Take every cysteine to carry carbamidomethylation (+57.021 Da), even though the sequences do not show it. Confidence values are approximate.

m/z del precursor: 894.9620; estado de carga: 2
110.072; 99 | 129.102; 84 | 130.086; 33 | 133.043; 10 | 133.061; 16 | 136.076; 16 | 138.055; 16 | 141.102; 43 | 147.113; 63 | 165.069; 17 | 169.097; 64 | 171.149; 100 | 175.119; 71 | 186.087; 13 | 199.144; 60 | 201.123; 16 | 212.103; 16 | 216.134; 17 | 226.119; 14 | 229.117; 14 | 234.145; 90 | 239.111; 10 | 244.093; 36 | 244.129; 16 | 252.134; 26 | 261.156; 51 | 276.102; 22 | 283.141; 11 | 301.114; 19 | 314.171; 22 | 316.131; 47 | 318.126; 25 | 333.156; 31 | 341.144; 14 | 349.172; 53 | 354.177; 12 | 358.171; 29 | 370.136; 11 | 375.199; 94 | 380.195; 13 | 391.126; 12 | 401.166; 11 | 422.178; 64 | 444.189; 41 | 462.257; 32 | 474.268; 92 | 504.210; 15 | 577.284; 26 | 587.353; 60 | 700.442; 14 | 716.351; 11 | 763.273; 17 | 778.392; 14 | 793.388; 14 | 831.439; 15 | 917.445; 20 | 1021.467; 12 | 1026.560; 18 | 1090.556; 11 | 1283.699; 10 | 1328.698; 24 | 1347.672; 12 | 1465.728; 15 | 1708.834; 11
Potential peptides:
1. VVDQGSLNM[+15.9949]EIIVNNK | 0.99
Modified residues: oxidation on M9; Molecular formula: C75H129N21O27S; Precursor mass error: +0.4 ppm; Explained intensity: 40%; Cleavages seen: 9 of 15
Labelled peaks:
129.102  y1-H2O
130.086  y1-NH3
147.113  y1
171.149  a2
199.144  b2
244.129  y2-NH3
261.156  y2
301.114  int(DQG)
314.171  b3
358.171  y3-NH3
375.199  y3
391.126  int(NM[+15.9949]E)
474.268  y4
504.210  int(LNM[+15.9949]E)
587.353  y5
700.442  y6
1026.560  y9-CH4SO
1090.556  y9
1283.699  y12-CH4SO

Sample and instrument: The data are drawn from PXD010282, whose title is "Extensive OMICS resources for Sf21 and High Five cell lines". The study's record names Spodoptera frugiperda and Trichoplusia ni. Sample details: strain: Sf21; material: cells; extract: tryptic peptides, high pH reversed-phase prefractionated; method: MaxQuant Andromeda peak list, HCD FTMS. Proteins were digested with trypsin. The peak lists were processed by MaxQuant, which moves fragments of known charge to their 1+ m/z.